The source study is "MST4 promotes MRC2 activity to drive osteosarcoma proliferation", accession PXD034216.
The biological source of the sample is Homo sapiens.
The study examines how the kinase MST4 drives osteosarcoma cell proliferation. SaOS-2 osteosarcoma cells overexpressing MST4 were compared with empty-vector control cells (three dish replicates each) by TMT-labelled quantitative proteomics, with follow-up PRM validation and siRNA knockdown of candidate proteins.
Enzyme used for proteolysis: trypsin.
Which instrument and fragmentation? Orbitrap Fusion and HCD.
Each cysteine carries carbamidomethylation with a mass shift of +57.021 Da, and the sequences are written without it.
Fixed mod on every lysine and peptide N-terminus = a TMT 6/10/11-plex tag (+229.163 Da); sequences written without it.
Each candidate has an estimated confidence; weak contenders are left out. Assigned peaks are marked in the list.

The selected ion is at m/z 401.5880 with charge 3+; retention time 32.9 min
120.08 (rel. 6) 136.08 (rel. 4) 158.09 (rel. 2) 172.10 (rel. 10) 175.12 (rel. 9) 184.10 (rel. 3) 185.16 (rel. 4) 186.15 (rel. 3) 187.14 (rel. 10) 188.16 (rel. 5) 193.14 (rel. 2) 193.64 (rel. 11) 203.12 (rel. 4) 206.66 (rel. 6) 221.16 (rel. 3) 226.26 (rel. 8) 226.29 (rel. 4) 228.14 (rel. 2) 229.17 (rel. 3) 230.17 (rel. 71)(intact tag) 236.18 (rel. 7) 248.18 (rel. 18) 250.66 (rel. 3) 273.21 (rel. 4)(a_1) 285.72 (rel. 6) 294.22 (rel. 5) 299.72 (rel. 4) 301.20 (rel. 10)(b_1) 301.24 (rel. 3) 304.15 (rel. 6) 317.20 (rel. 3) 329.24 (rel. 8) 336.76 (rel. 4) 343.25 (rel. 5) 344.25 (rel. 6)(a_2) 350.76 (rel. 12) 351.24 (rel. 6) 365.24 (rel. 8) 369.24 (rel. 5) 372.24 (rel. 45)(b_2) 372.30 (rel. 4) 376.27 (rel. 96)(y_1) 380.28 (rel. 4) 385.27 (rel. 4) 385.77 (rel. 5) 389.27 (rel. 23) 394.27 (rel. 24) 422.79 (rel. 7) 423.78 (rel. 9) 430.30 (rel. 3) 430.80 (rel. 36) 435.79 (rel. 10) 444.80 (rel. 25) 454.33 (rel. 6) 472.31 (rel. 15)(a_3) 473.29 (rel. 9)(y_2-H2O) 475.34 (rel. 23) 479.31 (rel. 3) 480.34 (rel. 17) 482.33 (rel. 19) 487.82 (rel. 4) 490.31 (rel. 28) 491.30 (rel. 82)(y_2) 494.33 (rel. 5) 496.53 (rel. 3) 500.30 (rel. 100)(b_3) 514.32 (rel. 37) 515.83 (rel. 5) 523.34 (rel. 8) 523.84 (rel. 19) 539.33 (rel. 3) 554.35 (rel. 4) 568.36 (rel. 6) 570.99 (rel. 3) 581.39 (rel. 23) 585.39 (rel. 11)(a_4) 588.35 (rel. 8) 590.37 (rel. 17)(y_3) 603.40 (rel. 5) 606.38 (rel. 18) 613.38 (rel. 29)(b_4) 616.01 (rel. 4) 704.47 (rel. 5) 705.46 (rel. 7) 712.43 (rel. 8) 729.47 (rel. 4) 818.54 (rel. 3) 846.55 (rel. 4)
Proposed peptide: AAQLVDK
Probability: 95%
Molecular formula: C48[13C]8H97N11[15N]2O15
Monoisotopic mass: 1201.7436 Da
Precursor mass error: -1.2 ppm
Matched intensity: 44%
Organism: Homo sapiens
Neutral mass: 1201.742 Da
Order not shown by the fragments: none